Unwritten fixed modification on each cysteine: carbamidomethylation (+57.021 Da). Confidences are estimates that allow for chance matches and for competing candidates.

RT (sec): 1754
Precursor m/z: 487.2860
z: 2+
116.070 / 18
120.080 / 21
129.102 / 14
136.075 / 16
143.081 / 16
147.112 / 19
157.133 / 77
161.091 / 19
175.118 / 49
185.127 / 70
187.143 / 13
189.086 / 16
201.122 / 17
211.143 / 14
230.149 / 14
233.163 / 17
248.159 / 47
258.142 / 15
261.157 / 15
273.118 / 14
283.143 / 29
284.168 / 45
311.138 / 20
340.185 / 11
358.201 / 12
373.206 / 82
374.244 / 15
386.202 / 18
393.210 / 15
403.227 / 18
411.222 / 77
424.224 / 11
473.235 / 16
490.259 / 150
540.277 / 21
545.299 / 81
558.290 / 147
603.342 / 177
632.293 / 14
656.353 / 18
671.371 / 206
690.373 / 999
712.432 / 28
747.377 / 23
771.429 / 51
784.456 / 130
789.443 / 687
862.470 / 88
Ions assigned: y1 +R at 175.118; y3 +LD at 403.227; y4 +S at 490.259; y5 +L at 603.342; y6 +S at 690.373; y7 +V at 789.443; b2 +AL at 185.127; y2-NH3 at 273.118; y3-NH3 at 386.202; y4-NH3 at 473.235; y7-H2O at 771.429; a2 at 157.133; int(SL) at 201.122
Leading candidate: ALVSLSLDR
Estimated probability: 0.99
Monoisotopic mass: 972.5604 Da | Mass error: -3.0 ppm | Matched intensity: 64% | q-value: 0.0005 | Measured neutral mass: 972.557 Da | Stretches of unproven order: A1-L2, L7-D8
Another precursor seems to contribute: STLLFYTK, 2+, precursor 486.77. Ions: y1 at 147.112; b2 at 189.086; y2 at 248.159; y3 at 411.222; y4 at 558.290; y5 at 671.371; y6 at 784.456

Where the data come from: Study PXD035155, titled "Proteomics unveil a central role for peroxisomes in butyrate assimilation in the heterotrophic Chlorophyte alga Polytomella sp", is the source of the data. Origin (species): Polytomella sp. SAG 198.80. Experimental condition: strain: SAG 198.80; material: cells; medium: HAP medium with acetate (1 gC/L); time: exponential growth phase. Cleavage enzyme: trypsin. The instrument used was Q Exactive HF.